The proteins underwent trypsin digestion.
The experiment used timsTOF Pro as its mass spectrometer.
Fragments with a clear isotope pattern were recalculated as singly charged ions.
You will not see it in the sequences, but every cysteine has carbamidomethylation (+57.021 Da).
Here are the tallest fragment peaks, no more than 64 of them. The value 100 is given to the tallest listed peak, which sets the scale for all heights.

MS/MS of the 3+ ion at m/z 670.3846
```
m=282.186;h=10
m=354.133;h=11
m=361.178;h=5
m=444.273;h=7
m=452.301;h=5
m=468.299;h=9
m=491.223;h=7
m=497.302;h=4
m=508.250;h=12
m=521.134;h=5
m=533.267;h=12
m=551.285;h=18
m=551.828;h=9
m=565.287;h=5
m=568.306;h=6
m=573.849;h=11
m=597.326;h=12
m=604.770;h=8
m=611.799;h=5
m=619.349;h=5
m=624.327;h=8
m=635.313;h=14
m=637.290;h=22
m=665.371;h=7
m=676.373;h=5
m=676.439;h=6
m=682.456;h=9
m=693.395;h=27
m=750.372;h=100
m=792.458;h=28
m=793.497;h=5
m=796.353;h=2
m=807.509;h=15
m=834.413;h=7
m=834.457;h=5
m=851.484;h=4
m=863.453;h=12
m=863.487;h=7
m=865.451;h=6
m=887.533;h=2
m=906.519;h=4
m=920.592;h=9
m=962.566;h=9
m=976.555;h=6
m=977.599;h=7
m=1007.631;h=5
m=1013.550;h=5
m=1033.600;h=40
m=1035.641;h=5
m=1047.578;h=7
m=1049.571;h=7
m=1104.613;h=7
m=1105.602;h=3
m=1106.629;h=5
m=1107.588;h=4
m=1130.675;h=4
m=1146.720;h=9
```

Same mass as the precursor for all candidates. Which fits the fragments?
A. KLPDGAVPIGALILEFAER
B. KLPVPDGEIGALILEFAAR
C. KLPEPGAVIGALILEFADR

Result: C, KLPEPGAVIGALILEFADR. Matches (b and y ions) = 0 for A, 0 for B and 13 for C.

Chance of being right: 0.99
Ion assignments: 361.18 y3; 444.27 b9-H2O²⁺; 491.22 y4-NH3; 508.25 y4; 551.29 internal PEPGAV; 573.85 b12²⁺; 637.29 y5; 676.37 b7-NH3; 693.40 b7; 750.37 y6; 792.46 b8; 851.48 b17-H2O²⁺; 863.45 y7; 887.53 b9-H2O; 962.57 b10; 976.56 y8; 1033.60 b11; 1047.58 y9; 1104.61 y10